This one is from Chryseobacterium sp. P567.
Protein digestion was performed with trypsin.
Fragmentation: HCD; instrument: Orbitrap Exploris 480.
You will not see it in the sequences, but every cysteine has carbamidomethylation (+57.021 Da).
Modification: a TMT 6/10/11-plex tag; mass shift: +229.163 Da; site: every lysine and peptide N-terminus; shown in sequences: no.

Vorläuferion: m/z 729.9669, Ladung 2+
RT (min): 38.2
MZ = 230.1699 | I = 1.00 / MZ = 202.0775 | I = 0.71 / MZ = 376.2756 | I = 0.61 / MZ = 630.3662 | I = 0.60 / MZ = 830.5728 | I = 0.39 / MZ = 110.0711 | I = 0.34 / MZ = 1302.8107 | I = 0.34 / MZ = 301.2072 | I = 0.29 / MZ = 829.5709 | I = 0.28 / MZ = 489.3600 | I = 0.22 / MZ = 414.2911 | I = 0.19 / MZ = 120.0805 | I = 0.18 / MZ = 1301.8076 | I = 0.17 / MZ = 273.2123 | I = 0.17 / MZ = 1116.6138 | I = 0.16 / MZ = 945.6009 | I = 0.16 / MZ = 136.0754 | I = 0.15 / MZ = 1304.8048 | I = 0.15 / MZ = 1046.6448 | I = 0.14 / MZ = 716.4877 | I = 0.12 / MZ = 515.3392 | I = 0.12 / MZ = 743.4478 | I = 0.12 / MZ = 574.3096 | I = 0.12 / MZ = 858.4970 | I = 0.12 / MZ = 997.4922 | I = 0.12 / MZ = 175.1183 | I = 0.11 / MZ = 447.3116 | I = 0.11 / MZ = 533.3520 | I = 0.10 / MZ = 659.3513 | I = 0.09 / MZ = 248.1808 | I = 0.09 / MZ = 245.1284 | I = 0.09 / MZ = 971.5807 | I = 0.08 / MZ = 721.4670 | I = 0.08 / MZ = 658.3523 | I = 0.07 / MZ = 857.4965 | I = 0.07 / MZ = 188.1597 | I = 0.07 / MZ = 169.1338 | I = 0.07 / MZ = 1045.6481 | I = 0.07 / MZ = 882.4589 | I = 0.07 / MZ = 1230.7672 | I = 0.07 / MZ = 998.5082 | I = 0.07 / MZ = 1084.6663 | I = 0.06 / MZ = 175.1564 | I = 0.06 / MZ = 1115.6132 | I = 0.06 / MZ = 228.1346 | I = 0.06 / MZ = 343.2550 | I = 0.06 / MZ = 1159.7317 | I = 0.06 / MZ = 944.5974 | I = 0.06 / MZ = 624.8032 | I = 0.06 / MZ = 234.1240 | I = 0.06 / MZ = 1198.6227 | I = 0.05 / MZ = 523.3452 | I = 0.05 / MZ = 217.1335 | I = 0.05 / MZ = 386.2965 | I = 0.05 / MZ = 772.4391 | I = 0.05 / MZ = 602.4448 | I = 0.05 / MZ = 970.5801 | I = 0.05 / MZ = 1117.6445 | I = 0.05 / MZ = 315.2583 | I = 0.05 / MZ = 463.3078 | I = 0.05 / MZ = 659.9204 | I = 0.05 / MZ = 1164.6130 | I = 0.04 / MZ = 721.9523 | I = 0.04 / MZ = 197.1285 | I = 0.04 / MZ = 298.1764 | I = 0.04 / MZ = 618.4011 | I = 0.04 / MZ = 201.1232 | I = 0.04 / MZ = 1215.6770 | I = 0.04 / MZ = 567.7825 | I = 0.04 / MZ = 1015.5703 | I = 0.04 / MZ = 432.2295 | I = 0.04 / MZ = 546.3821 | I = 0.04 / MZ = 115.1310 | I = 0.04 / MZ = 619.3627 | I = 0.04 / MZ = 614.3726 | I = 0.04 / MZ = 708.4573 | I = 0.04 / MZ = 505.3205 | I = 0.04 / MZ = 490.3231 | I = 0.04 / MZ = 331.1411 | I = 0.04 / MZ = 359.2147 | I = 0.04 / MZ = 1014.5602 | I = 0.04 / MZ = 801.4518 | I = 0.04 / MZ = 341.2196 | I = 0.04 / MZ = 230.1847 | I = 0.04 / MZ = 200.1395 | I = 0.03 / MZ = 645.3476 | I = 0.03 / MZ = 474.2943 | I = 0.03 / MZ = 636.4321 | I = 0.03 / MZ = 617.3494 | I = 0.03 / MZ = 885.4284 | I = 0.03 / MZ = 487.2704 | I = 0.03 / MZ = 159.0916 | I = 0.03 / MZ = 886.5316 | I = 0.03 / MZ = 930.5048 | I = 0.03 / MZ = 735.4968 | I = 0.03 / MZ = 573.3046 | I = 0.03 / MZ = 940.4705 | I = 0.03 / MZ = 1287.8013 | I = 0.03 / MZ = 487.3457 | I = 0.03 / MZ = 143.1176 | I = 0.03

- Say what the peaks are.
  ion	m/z
whole tag	230.1699
y1	376.2756
b4	630.3662
b1	301.2072
y5	829.5709
y2	489.3600
b2	414.2911
a1	273.2123
y4	716.4877
b3	515.3392
b5	743.4478
b6	857.4965
y7	1045.6481
y6	944.5974
a2	386.2965
y3	602.4448
b7	970.5801
internal INI	341.2196
a3	487.3457

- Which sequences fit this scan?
  ALTN[Deamidated]INILK
How sure: very strong

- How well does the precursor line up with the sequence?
  Referenced to the computed m/z of 729.9684, the error is -2.1 ppm.

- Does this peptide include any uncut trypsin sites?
  None.

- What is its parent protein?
  Diaminopimelate decarboxylase (lysA, A0A411DP86, Chryseobacterium indologenes), residues 49 to 57; it is shared, with other genes numbering 1.